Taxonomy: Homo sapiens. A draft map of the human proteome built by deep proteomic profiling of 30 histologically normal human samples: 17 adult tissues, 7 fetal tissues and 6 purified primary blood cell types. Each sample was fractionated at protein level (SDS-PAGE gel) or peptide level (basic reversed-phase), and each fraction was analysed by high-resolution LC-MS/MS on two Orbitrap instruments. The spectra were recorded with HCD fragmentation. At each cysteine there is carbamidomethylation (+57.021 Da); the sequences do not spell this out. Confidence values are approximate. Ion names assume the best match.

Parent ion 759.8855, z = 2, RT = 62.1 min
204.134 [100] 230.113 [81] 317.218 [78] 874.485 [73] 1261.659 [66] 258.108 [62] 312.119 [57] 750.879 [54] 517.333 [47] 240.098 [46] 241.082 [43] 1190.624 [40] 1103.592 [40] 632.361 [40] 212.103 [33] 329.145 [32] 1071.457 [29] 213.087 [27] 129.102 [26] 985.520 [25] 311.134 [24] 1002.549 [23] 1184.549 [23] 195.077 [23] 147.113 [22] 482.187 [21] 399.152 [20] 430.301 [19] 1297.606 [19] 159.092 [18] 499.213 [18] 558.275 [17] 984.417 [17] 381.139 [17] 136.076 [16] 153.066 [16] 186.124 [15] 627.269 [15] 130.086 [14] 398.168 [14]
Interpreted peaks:
147.113  y1 +K
204.134  y2 +G
317.218  y3 +L
430.301  y4 +L
517.333  y5 +S
632.361  y6 +D
874.485  y8 +LE
1002.549  y9 +Q
1103.592  y10 +T
1190.624  y11 +S
1261.659  y12 +A
258.108  b2 +QE
329.145  b3 +A
129.102  y1-H2O
130.086  y1-NH3
186.124  y2-H2O
985.520  y9-NH3
240.098  b2-H2O
241.082  b2-NH3
311.134  b3-H2O
312.119  b3-NH3
398.168  b4-H2O
399.152  b4-NH3
499.213  b5-H2O
627.269  b6-H2O
984.417  b9-H2O
1071.457  b10-H2O
1184.549  b11-H2O
230.113  a2
750.879  prec-H2O++
Interpretation: QEASTQLEDSLLGK, probability 0.99
Mods: none
Monoisotopic mass: 1517.7573 Da
Bond coverage: 11 of 13
Observed mass: 1517.756 Da